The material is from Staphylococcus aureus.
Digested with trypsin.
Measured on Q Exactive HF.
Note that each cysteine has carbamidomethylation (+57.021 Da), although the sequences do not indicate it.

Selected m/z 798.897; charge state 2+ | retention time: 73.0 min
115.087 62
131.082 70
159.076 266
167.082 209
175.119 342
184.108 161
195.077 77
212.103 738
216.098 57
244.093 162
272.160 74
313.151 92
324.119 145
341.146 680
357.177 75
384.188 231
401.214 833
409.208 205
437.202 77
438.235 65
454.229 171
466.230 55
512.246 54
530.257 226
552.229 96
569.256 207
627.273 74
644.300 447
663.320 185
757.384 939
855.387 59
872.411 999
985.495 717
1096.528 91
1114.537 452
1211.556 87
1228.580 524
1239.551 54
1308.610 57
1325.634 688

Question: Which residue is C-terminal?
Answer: That is arginine (R).

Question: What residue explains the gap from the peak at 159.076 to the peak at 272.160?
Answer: The two peaks differ by 113.084; this matches leucine or isoleucine (L/I), residue mass 113.084.

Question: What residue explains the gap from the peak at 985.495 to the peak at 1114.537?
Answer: Peak-to-peak difference 129.042; matches glutamate (E), residue mass 129.043.

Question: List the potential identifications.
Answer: TGLPNELDLNEPER
Estimated probability: 0.99
Other candidates: none

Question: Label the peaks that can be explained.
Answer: [(131.082, "a2"), (159.076, "b2"), (175.119, "y1"), (184.108, "internal PN-CO"), (212.103, "internal PN"), (216.098, "internal NE-CO"), (244.093, "internal NE"), (272.160, "b3"), (341.146, "internal PNE"), (357.177, "internal NEL"), (384.188, "y3-NH3"), (401.214, "y3"), (454.229, "internal LPNE"), (466.230, "b5-NH3"), (512.246, "y4-H2O"), (530.257, "y4"), (569.256, "internal PNELD"), (627.273, "y5-NH3"), (644.300, "y5"), (663.320, "y11++"), (757.384, "y6"), (855.387, "y7-NH3"), (872.411, "y7"), (985.495, "y8"), (1096.528, "y9-H2O"), (1114.537, "y9"), (1211.556, "y10-NH3"), (1228.580, "y10"), (1308.610, "y11-NH3"), (1325.634, "y11")]

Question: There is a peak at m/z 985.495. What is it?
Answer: m/z 985.495 is identified as y8, representing the last 8 residues (LDLNEPER), charge 1+.